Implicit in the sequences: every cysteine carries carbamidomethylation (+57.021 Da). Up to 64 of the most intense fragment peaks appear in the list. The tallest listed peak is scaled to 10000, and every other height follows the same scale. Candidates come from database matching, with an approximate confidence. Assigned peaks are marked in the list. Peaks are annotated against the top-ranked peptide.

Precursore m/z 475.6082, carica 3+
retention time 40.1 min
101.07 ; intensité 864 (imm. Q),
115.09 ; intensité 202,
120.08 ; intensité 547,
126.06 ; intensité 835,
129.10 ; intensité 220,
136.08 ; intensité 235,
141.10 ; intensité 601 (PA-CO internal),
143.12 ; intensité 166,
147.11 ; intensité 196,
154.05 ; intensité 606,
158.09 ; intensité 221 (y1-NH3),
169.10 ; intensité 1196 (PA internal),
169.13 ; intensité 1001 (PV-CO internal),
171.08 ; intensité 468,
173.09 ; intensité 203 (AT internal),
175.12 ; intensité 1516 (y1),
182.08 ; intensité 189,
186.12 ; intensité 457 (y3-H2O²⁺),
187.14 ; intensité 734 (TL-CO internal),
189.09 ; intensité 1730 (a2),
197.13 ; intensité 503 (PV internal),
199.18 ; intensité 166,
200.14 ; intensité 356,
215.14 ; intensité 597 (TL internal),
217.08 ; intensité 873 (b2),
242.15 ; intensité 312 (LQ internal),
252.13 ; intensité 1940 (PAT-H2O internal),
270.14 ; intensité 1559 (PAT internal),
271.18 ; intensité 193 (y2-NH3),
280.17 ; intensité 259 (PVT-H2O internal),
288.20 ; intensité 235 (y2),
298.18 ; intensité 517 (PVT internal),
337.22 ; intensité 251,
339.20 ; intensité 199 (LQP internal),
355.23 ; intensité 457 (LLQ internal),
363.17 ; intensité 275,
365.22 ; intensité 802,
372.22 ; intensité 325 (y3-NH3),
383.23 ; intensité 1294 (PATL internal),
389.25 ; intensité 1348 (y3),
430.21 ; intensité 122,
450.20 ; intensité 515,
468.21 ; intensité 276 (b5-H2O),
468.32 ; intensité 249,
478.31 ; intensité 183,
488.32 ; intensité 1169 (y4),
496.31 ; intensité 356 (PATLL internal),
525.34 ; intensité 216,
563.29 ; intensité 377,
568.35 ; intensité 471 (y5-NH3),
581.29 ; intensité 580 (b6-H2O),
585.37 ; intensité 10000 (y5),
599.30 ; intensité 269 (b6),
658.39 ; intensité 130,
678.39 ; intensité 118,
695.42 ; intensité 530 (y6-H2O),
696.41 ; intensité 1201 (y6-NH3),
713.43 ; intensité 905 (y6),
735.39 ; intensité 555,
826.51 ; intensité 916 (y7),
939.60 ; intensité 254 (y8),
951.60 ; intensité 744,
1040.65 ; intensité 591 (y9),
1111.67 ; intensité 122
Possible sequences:
1. SEPATLLQPVTIR, probability 99%
Modified residues: none; Molecular formula: C63H109N17O20; Precursor mass error: -0.5 ppm; Matched intensity: 81%; Protein match: Myosin-binding protein C, fast-type (Mybpc2, Q5XKE0); Position in protein: 815-827; Organism: Mus musculus

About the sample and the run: The biological material was derived from Mus musculus. Conditions of this sample: strain: C57BL/6; material: knee joint cartilage; health: osteoarthritis (anterior cruciate ligament transection). The protease here was trypsin. Which instrument? Q Exactive HF.